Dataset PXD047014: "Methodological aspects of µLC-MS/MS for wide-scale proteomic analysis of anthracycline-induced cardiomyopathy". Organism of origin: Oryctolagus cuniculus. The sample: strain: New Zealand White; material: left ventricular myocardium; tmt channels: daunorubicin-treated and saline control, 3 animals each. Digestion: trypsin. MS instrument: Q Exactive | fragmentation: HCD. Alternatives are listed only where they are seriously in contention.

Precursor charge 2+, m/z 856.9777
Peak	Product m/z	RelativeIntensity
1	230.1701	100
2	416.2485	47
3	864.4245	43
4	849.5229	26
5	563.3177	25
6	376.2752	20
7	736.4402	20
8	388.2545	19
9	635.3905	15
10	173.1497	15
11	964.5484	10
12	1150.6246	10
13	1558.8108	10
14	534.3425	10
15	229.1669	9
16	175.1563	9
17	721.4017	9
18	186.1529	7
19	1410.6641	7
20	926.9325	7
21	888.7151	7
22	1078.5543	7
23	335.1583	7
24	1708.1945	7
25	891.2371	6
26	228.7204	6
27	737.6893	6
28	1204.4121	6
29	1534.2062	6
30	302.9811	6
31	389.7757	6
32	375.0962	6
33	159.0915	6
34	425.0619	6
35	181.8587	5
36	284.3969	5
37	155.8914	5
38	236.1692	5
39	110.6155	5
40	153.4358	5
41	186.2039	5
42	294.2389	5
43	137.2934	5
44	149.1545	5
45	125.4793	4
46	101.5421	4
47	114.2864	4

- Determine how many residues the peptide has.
  Its length is 10 residues.

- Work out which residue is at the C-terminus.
  K, that is, lysine.

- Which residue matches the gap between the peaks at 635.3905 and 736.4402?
  Observed difference: 101.0497. Matching residue: threonine (T). Residue mass: 101.0477.

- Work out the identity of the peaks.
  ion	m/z
y1	376.28
y3	534.34
y4	635.39
y5	736.44
y6	849.52
y7	964.55
y8	1150.62
b1	416.25
b2	563.32
b4	864.42
b6	1078.55
a1	388.25
a3	721.40
immonium W	159.09
cleaved tag	230.17

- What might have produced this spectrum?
  (tmt)-WFWDLTTGTK(tmt)
Confidence in the match: 99%
Alternative assignments: nothing close

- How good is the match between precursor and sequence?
  Theoretical m/z = 856.9742, thus error = +4.0 ppm.

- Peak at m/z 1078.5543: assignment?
  m/z 1078.5543 represents b6, namely the first 6 residues (WFWDLT), charge 1+.